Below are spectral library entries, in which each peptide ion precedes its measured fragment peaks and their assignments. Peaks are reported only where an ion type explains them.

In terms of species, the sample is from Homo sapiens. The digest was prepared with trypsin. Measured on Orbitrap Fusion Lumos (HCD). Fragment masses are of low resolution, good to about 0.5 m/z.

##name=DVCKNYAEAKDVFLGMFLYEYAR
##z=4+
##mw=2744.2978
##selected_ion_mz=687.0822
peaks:
- 120.07 (57) imm F
- 136.12 (18) imm Y
- 409.25 (18) y3+
- 538.25 (34) y4+
- 539.26 (13) y4+ 13C
- 701.36 (100) y5+
- 702.36 (40) y5+ 13C
- 723.37 (11) b6+
- 794.43 (15) b7+
- 814.43 (42) y6+
- 815.41 (18) y6+ 13C
- 827.52 (26) b15++
- 961.45 (20) y7+
- 966.68 (12) b17++
- 994.48 (12) b9+
Probability: 99%